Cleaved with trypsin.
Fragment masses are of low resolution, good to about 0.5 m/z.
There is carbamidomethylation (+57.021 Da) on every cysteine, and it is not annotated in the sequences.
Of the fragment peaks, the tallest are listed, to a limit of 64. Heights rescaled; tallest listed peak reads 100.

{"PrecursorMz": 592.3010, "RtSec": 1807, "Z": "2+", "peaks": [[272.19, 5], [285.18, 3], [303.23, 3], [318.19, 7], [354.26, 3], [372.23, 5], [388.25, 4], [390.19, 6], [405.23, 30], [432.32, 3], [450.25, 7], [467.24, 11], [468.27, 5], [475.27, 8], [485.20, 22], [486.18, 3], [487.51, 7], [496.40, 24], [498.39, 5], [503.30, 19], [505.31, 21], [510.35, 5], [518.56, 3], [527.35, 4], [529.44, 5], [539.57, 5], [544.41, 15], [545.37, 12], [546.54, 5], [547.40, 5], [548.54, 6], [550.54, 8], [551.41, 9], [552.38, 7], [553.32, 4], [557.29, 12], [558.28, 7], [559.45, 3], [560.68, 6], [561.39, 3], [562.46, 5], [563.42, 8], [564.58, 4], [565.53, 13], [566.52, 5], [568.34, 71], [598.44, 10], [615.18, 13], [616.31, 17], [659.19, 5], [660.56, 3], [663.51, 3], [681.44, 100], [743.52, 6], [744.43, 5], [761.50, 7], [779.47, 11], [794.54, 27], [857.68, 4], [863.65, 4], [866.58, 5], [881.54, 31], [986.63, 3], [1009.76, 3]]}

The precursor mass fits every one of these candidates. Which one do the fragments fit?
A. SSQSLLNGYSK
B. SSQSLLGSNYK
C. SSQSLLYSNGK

Answer: C

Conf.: 0.99
Ions assigned:
ion	m/z
b3-H2O	285.18
b3	303.23
y3	318.19
b4-H2O	372.23
y4-NH3	388.25
b4	390.19
y4	405.23
a5	475.27
b5-H2O	485.20
y9-H2O++	496.40
b5	503.30
y9++	505.31
y5	568.34
b6-H2O	598.44
b6	616.31
y6	681.44
b7-H2O	761.50
b7	779.47
y7	794.54
b8	866.58
y8	881.54